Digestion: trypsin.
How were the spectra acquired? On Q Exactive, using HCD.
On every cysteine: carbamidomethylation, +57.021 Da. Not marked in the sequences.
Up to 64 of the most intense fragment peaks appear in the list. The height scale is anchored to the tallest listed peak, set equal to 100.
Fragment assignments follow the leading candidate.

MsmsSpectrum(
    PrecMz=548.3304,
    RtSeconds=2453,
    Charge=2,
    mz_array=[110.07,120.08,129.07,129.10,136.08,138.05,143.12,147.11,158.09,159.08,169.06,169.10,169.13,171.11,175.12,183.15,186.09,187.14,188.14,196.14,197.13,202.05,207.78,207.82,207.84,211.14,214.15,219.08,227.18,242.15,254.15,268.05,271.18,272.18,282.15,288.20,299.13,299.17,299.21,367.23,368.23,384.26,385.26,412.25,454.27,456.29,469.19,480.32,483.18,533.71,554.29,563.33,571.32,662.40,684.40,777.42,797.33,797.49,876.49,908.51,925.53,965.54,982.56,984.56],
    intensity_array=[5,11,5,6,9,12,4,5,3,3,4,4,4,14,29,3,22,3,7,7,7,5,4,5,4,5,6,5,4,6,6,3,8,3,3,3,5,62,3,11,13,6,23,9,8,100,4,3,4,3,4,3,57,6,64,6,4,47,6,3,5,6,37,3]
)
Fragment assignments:
| m/z | ion |
|---|---|
| 175.12 | y1 |
| 288.20 | y2 |
| 385.26 | y3 |
| 456.29 | y4 |
| 571.32 | y5 |
| 684.40 | y6 |
| 797.49 | y7 |
| 982.56 | y9 |
| 171.11 | b2 |
| 299.17 | b3 |
| 412.25 | b4 |
| 158.09 | y1-17 |
| 368.23 | y3-17 |
| 554.29 | y5-17 |
| 454.27 | y8-18^2+ |
| 965.54 | y9-17 |
| 282.15 | b3-17 |
| 143.12 | a2 |
| 271.18 | a3 |
| 384.26 | a4 |
| 169.10 | int AP |
| 183.15 | int PL-28 |
| 186.09 | int GQ |
| 211.14 | int PL |
| 214.15 | int QL-28 |
| 227.18 | int LL |
| 242.15 | int QL |
Candidate: IGQLLDAPLR, probability 0.99
Formula: C49H86N14O14
Theoretical neutral mass: 1094.6448 Da
Explained intensity: 74%
Cleavages seen: 9 of 9
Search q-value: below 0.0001
Stretches of unproven order: none